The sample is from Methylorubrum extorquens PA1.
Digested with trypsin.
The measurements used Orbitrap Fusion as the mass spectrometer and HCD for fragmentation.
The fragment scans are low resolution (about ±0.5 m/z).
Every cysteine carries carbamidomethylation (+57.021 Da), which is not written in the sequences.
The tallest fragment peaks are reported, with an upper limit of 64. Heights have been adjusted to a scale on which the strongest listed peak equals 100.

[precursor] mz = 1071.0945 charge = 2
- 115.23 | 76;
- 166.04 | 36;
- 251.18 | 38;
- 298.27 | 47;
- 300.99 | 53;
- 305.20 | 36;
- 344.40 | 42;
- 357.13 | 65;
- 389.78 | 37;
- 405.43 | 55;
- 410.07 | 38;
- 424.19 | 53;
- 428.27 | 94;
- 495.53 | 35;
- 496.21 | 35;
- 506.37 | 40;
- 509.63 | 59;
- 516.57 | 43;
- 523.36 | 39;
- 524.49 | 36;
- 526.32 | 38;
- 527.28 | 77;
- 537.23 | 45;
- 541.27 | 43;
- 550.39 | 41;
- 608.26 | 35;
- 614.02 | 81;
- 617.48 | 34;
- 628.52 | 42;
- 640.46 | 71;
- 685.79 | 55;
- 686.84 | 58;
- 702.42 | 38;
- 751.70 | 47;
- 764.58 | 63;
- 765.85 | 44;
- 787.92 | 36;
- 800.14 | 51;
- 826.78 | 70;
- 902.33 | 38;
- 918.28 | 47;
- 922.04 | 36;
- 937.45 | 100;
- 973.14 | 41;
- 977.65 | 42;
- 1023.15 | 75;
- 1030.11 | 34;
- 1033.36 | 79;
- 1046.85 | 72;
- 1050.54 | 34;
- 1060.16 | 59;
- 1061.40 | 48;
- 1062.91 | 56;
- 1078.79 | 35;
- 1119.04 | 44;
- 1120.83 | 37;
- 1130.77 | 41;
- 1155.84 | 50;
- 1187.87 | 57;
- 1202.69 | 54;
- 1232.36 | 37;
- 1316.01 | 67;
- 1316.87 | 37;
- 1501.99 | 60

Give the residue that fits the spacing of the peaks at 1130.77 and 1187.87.
The spacing of 57.10 matches glycine (G), whose residue mass is 57.02.

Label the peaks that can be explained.
y3: 305.20
y6: 617.48
y7: 764.58
y11: 1130.77
y12: 1187.87
y14: 1316.01
y15: 1501.99
y15++: 751.70
b2: 115.23
b6: 541.27
b7: 640.46
b8: 826.78
b6-H2O: 523.36
y14 iso1: 1316.87

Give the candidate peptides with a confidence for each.
#1 GGEIIAVWGAGPVGLFAIQSAK - 0.98

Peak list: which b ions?
b2, b6, b7 and b8.

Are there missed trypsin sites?
None.

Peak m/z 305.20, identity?
For m/z 305.20, the assignment is y3: the last 3 residues (SAK), charge 1+.